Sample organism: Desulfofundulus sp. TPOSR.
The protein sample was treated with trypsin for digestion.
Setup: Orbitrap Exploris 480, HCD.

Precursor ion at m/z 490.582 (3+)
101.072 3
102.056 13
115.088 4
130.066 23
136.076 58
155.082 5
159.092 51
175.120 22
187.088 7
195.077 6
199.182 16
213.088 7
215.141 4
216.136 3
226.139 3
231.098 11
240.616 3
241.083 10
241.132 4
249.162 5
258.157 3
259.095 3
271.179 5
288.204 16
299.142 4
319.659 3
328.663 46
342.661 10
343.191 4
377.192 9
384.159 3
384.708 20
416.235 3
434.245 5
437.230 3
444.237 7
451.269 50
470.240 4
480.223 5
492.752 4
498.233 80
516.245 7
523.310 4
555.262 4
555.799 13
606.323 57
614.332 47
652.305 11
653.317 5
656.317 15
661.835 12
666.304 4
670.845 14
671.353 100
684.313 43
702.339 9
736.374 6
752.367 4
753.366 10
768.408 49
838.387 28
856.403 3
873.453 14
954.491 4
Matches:
1) EETRWPGYYIR | near certain
PTMs: none
Elemental formula: C68H96N18O19
Explained intensity: 75%
Peak annotations: 102.056 = a1, 136.076 = imm. Y, 155.082 = internal PG, 159.092 = imm. W, 175.120 = y1, 226.139 = y3^2+, 231.098 = a2, 241.083 = b2-H2O, 258.157 = internal TR, 259.095 = b2, 271.179 = y2-NH3, 288.204 = y2, 342.661 = b5-H2O^2+, 343.191 = internal RW, 384.159 = internal GYY, 384.708 = y6^2+, 434.245 = y3-NH3, 444.237 = internal TRW, 451.269 = y3, 498.233 = b4-H2O, 516.245 = b4, 555.799 = y8^2+, 606.323 = y9^2+, 614.332 = y4, 661.835 = y10-H2O^2+, 670.845 = y10^2+, 671.353 = y5, 684.313 = b5-H2O, 768.408 = y6, 838.387 = b7-H2O, 856.403 = b7, 954.491 = y7